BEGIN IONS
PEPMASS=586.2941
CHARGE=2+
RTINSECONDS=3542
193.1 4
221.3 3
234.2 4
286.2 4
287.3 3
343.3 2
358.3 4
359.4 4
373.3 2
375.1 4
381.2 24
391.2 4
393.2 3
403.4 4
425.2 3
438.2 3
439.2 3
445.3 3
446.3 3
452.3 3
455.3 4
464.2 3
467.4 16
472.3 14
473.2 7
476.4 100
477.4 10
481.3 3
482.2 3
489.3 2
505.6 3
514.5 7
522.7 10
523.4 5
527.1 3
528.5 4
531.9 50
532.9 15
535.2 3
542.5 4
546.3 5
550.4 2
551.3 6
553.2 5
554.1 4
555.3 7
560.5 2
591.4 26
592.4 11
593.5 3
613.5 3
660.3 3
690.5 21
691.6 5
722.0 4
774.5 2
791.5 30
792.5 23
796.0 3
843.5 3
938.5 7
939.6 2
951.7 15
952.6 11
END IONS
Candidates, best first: {"GYC(cam)TVPLFSK": "near certain, 99%"}
Modifications: carbamidomethylation on C3 | Matched intensity: 52% | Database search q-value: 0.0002 | Organism: Gallus gallus
Assignments: 193.1 a2, 221.3 b2, 234.2 y2, 381.2 b3 or y3, 464.2 b4-H2O, 467.4 y8-H2O^2, 476.4 y8^2, 482.2 b4, 591.4 y5, 592.4 y5 13C, 660.3 b6-H2O, 690.5 y6, 691.6 y6 13C, 791.5 y7, 938.5 b8, 939.6 b8 13C, 951.7 y8, 952.6 y8 13C

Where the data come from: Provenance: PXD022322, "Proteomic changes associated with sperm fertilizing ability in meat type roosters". Sample source (organism): Gallus gallus. Sample conditions: material: spermatozoa. Digest: trypsin. Data were collected on LTQ Orbitrap Velos. Fragments were measured at unit resolution, so match them within 0.5 m/z.